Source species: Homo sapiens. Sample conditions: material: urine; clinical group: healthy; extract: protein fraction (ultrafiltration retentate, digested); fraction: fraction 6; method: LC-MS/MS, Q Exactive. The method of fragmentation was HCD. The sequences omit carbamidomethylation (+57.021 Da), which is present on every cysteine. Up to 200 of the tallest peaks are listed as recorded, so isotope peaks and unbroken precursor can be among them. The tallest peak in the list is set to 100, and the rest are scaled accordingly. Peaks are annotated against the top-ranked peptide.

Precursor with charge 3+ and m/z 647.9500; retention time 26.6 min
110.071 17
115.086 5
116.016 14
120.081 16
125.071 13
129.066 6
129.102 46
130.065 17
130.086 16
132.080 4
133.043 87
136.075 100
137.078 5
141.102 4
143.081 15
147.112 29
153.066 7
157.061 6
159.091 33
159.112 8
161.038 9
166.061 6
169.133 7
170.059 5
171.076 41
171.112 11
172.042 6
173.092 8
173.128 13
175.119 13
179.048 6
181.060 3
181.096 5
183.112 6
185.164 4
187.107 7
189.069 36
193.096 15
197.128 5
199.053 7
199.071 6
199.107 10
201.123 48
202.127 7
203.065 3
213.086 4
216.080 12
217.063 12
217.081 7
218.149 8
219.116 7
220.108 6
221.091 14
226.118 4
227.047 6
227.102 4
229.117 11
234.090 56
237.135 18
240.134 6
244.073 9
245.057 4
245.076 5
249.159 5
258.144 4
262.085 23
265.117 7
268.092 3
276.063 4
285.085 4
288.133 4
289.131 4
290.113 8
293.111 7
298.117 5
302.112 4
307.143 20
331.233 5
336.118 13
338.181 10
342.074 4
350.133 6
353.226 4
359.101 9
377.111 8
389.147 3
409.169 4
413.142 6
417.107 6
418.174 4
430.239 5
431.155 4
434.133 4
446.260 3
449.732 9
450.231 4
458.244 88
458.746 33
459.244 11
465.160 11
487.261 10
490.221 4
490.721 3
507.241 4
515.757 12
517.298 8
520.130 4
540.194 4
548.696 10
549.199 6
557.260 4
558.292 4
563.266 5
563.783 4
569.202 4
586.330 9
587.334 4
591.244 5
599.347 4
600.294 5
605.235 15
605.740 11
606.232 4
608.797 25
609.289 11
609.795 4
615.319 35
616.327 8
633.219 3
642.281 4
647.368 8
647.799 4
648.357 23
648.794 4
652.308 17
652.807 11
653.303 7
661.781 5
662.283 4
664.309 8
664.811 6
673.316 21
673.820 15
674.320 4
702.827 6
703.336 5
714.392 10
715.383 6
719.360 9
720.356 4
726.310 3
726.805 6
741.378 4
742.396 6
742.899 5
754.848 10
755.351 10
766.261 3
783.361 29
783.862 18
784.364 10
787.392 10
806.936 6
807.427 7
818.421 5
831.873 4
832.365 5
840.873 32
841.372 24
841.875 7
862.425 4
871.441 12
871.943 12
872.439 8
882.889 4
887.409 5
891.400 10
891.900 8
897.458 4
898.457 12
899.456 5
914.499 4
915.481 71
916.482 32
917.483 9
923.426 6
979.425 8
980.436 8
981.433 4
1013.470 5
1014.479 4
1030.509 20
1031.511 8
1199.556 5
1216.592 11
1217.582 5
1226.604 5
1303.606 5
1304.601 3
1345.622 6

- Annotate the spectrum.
  147.112: y1
307.143: y2
719.360: y5
818.421: y6
915.481: y7
458.244: y7^2
1030.509: y8
515.757: y8^2
1216.592: y9
608.797: y9^2
1345.622: y10
673.316: y10^2
754.848: y11^2
783.361: y12^2
840.873: y13^2
891.400: y14^2
262.085: b2
377.111: b3
434.133: b4
129.102: y1-H2O
130.086: y1-NH3
289.131: y2-H2O
290.113: y2-NH3
418.174: y3-NH3
898.457: y7-NH3
449.732: y7-NH3^2
507.241: y8-NH3^2
1199.556: y9-NH3
664.309: y10-H2O^2
831.873: y13-H2O^2
832.365: y13-NH3^2
882.889: y14-NH3^2
244.073: b2-H2O
359.101: b3-H2O
133.043: a1
234.090: a2
169.133: internal PV-CO
193.096: internal GY-CO
197.128: internal PV
199.071: internal TD-H2O
213.086: internal DP
217.081: internal TD
221.091: internal GY
265.117: internal YE-CO
293.111: internal YE
302.112: internal WD
336.118: internal DGY
350.133: internal GYE
353.226: internal PVR
413.142: internal EWD-H2O
431.155: internal EWD
465.160: internal DGYE
136.075: immonium Y
159.091: immonium W
137.078: immonium Y+i
450.231: y7-NH3^2+i
458.746: y7^2+i
459.244: y7^2+2i
664.811: y10-H2O^2+i
673.820: y10^2+i
674.320: y10^2+2i
755.351: y11^2+i
783.862: y12^2+i
784.364: y12^2+2i
841.372: y13^2+i
841.875: y13^2+2i
891.900: y14^2+i
899.456: y7-NH3+i
916.482: y7+i
917.483: y7+2i
1031.511: y8+i

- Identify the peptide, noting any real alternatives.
  CTDGYEWDPVRQQCK
Match probability: 0.90
Other contenders: -

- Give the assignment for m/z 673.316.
  At m/z 673.316: y10^2, corresponding to the last 10 residues (EWDPVRQQCK), charge 2+.